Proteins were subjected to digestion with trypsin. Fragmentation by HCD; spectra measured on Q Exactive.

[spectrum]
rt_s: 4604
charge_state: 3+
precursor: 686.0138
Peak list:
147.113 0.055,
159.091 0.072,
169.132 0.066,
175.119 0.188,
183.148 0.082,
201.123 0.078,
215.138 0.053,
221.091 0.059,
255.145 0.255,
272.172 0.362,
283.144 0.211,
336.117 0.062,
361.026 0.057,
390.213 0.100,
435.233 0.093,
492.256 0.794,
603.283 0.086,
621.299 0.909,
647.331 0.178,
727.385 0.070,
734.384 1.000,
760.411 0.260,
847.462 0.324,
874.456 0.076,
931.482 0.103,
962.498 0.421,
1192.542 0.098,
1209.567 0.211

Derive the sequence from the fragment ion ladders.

Converting the precursor at m/z 686.0138 (3+) to neutral mass gives 2055.020 Da.

For the y series, read from the C-terminus and start from water plus a proton (19.018):
y1 175.119: +156.101 = R
y2 272.172: +97.053 = P
y3 435.233: +163.061 = Y
y4 492.256: +57.023 = G
y5 621.299: +129.043 = E
y6 734.384: +113.085 = L/I
y7 847.462: +113.078 = L/I
y8 962.498: +115.036 = D
Whole peptide (MH+) minus the last y ion: 1093.53 = a gap, left open

From the N-terminus, the b series, with one proton (1.007) as its origin:
b? 390.213: +389.206 = a gap, left open
b? 647.331: +257.118 = a gap that could be A + W, or E + K, or E + Q
b? 760.411: +113.080 = L/I
b? 874.456: +114.045 = N
b? 931.482: +57.026 = G
b? 1209.567: +278.085 = a gap that could be D + Y, or M + M(+15.99)

b 931.482 plus y 962.498 differs from the neutral mass plus two protons by 163.05 = Y

These steps get as far as [389.206 Da][257.118 Da]LNGYDLLEGYPR, leaving the gaps open. Each L may be isoleucine.

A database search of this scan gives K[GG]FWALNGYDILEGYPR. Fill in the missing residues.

- K[GG]F: calculated 389.206, observed 389.206
- WA: calculated 257.116, observed 257.118
Its calculated mass is 2055.021 Da, and the precursor gives 2055.020.

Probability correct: 0.99
Annotated peaks:
- y1 +R, 175.119
- y2 +P, 272.172
- y3 +Y, 435.233
- y4 +G, 492.256
- y5 +E, 621.299
- y6 +L, 734.384
- y7 +I, 847.462
- y8 +D, 962.498
- b2 +K[GG]F, 390.213
- b4 +WA, 647.331
- b5 +L, 760.411
- b6 +N, 874.456
- b7 +G, 931.482
- b9 +YD, 1209.567
- y2-17, 255.145
- y5-18, 603.283
- b9-17, 1192.542
- internal GY, 221.091
- internal GYD, 336.117
- Imm-W, 159.091